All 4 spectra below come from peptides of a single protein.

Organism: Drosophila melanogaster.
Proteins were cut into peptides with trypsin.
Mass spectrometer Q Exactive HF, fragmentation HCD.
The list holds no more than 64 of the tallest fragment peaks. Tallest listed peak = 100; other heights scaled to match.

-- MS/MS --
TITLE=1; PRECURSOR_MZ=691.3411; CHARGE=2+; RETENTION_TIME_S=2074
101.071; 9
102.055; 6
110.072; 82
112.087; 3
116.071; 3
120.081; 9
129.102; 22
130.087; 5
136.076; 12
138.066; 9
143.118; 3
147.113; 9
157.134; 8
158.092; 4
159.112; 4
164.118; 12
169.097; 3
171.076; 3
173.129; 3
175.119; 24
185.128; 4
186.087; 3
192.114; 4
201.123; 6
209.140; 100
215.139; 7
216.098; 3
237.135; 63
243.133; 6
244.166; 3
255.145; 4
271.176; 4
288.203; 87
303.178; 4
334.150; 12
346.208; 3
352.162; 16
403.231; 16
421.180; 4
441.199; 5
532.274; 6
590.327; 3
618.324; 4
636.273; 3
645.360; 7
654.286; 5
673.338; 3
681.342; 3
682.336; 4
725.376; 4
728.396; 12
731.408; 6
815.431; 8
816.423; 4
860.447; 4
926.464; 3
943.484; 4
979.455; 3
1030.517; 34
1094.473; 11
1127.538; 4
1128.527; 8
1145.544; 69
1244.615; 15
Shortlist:
#1 HVN(+0.98)SQSPLDDLR (99%)
Ions assigned:
- 101.071: imm Q
- 110.072: imm H
- 112.087: imm R-NH3
- 158.092: y1-NH3+
- 175.119: y1+
- 209.140: a2+
- 216.098: internal SQ
- 237.135: b2+
- 271.176: y2-NH3+
- 288.203: y2+
- 334.150: b3-H2O+
- 352.162: b3+
- 403.231: y3+
- 421.180: b4-H2O+
- 441.199: internal PLDD
- 636.273: b6-H2O+
- 654.286: b6+
- 682.336: parent-H2O++
- 728.396: y6+
- 815.431: y7+
- 926.464: y8-NH3+
- 943.484: y8+
- 979.455: b9+
- 1030.517: y9+
- 1094.473: b10+
- 1127.538: y10-H2O+
- 1128.527: y10-NH3+
- 1145.544: y10+
- 1244.615: y11+

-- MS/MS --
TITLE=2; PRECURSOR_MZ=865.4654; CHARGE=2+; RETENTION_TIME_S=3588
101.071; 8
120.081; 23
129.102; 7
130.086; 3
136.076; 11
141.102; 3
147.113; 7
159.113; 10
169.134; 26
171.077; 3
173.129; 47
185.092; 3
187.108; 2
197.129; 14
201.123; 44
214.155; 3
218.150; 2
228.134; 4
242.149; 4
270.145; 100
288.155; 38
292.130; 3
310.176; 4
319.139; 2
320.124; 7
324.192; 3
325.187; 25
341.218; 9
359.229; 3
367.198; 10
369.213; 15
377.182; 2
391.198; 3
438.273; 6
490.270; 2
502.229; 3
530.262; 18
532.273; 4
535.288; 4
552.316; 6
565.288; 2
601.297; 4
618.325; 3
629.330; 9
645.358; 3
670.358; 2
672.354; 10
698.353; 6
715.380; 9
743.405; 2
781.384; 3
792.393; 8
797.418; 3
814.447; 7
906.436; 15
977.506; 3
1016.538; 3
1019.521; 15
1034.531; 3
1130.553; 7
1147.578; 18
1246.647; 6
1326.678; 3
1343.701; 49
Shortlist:
#1 SLSVPVQLNYVYGYK (99%)
Ions assigned:
- 101.071: imm Q
- 129.102: y1-H2O+
- 130.086: y1-NH3+
- 136.076: imm Y
- 147.113: y1+
- 159.113: internal SV-CO
- 169.134: internal VP-CO
- 173.129: a2+
- 187.108: internal SV
- 197.129: internal VP
- 201.123: b2+
- 214.155: internal QL-CO
- 228.134: internal VQ
- 242.149: internal QL
- 270.145: b3-H2O+
- 288.155: b3+
- 310.176: y2+
- 325.187: internal PVQ
- 341.218: internal VQL
- 367.198: y3+
- 369.213: b4-H2O+
- 377.182: internal NYV
- 391.198: internal LNY
- 438.273: internal PVQL
- 490.270: internal LNYV
- 530.262: y4+
- 552.316: internal PVQLN
- 629.330: y5+
- 672.354: y11++
- 715.380: internal PVQLNY
- 792.393: y6+
- 906.436: y7+
- 1019.521: y8+
- 1130.553: y9-NH3+
- 1147.578: y9+
- 1246.647: y10+
- 1326.678: y11-NH3+
- 1343.701: y11+

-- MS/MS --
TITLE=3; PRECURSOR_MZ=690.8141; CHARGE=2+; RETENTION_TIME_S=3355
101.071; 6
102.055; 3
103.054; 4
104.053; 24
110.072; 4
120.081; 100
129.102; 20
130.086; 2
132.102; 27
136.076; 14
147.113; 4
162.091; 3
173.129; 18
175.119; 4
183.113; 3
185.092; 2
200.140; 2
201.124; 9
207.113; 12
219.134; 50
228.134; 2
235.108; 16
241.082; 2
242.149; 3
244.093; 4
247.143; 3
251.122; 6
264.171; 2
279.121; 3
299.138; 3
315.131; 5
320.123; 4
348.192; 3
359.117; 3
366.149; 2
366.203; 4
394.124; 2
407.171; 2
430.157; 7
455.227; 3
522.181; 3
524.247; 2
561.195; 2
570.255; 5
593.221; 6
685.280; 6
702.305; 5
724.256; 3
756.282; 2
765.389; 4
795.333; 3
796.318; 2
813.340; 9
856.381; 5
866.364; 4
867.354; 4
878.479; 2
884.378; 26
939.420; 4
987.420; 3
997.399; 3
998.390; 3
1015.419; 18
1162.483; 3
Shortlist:
#1 KYYDDQAMFSL (99%)
Ions assigned:
- 101.071: imm Q
- 104.053: imm M
- 120.081: imm F
- 132.102: y1+
- 136.076: imm Y
- 201.124: y2-H2O+
- 207.113: internal FS-CO
- 219.134: y2+
- 235.108: internal FS
- 244.093: internal DQ
- 264.171: a2+
- 315.131: internal DQA
- 348.192: y3-H2O+
- 359.117: internal DDQ
- 366.149: internal MFS
- 366.203: y3+
- 394.124: internal YDD
- 407.171: b6++
- 430.157: internal DDQA
- 455.227: b3+
- 522.181: internal YDDQ
- 570.255: b4+
- 685.280: b5+
- 795.333: b6-H2O+
- 796.318: b6-NH3+
- 813.340: b6+
- 856.381: a7+
- 866.364: b7-H2O+
- 867.354: b7-NH3+
- 884.378: b7+
- 987.420: a8+
- 997.399: b8-H2O+
- 998.390: b8-NH3+
- 1015.419: b8+
- 1162.483: b9+

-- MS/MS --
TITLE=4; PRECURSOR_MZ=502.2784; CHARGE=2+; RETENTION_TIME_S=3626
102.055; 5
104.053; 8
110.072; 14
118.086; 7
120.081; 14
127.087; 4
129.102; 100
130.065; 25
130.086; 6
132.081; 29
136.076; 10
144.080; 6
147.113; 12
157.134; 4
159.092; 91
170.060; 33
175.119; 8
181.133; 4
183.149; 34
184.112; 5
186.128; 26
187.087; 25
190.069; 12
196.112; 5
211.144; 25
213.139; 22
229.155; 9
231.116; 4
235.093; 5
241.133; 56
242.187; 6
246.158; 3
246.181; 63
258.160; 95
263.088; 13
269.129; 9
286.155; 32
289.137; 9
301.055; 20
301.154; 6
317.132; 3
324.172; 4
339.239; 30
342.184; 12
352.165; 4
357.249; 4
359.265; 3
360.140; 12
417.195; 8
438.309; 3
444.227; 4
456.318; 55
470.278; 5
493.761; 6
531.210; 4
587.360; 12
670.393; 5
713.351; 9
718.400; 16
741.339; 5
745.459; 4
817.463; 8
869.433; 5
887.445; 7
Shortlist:
#1 WVMMPIKV (99%)
Ions assigned:
- 104.053: imm M
- 118.086: y1+
- 159.092: imm W
- 229.155: y2-NH3+
- 246.181: y2+
- 258.160: a2+
- 286.155: b2+
- 339.239: internal PIK
- 342.184: internal MPI
- 359.265: y3+
- 360.140: internal MMP
- 417.195: b3+
- 438.309: y4-H2O+
- 456.318: y4+
- 470.278: internal MPIK
- 493.761: parent-NH3++
- 587.360: y5+
- 718.400: y6+
- 817.463: y7+
- 869.433: b7-NH3+

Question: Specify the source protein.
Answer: LD14924p (Nxf3, Q8IQK4).

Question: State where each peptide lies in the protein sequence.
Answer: HVNSQSPLDDLR (23-34), WVMMPIKV (101-108), KYYDDQAMFSL (365-375), SLSVPVQLNYVYGYK (374-388).

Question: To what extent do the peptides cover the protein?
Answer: 7% (44 of 615 residues).